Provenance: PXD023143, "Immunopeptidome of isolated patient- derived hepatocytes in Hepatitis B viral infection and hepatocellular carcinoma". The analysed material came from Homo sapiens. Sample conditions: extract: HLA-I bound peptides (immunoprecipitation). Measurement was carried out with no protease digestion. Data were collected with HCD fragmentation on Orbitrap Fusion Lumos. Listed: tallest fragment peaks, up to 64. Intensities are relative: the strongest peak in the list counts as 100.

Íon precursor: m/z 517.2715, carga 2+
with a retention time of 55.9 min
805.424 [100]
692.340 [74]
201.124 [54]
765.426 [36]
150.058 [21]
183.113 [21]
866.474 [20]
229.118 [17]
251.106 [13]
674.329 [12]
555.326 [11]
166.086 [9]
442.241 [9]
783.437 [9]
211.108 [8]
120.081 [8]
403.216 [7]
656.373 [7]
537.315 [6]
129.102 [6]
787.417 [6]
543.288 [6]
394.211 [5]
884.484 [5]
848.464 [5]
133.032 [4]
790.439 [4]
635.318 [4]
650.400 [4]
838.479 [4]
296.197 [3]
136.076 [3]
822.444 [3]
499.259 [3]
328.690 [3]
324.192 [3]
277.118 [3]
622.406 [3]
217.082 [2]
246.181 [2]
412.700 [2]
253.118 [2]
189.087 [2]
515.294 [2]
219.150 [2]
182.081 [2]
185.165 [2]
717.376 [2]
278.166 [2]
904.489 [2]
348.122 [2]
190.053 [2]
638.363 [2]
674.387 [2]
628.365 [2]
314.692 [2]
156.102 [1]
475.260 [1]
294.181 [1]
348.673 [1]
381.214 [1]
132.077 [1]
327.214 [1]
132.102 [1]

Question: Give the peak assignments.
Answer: {"y1": 150.06, "y2": 251.11, "y5": 635.32, "y6": 692.34, "y7": 805.42, "y7^2+": 403.22, "y8": 904.49, "b2": 229.12, "b5": 555.33, "b5^2+": 278.17, "b7": 783.44, "b8": 884.48, "y3-H2O": 348.12, "y6-H2O": 674.33, "y7-H2O": 787.42, "y7-H2O^2+": 394.21, "b2-H2O": 211.11, "b3-H2O": 324.19, "b4-H2O": 381.21, "b5-H2O": 537.32, "b6-H2O": 650.40, "b7-H2O": 765.43, "b8-H2O": 866.47, "a2": 201.12, "int. DT-CO": 189.09, "int. DT": 217.08, "int. IGR": 327.21, "int. GRLD": 442.24}

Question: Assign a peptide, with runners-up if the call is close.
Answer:
  EVIGRLDTM (prob. 99%)

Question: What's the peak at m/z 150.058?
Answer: mz=150.058; ion=y1; description=the last residue (M), charge 1+